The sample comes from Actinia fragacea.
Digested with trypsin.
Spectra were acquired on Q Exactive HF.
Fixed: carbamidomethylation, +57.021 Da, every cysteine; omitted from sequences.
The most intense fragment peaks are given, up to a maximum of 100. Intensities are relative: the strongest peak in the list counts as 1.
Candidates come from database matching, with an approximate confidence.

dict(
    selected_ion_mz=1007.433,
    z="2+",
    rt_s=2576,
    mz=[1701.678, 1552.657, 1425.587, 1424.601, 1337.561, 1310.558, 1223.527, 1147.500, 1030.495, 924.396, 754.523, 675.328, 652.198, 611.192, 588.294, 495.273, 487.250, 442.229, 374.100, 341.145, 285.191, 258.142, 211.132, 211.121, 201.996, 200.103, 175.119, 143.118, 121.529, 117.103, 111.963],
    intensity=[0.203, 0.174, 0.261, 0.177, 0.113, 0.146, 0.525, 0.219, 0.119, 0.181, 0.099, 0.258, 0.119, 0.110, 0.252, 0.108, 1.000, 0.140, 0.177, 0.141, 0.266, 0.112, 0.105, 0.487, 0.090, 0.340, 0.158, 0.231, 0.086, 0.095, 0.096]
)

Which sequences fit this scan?
AAGIEM(ox)DYDEDLSTPNEK (prob. 99%)

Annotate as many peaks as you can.
- b3, 200.103
- y2-H2O, 258.142
- int. PNE, 341.145
- b5, 442.229
- y4, 487.250
- y5, 588.294
- y6, 675.328
- y10, 1147.500
- y11, 1310.558
- y12, 1425.587
- y14, 1701.678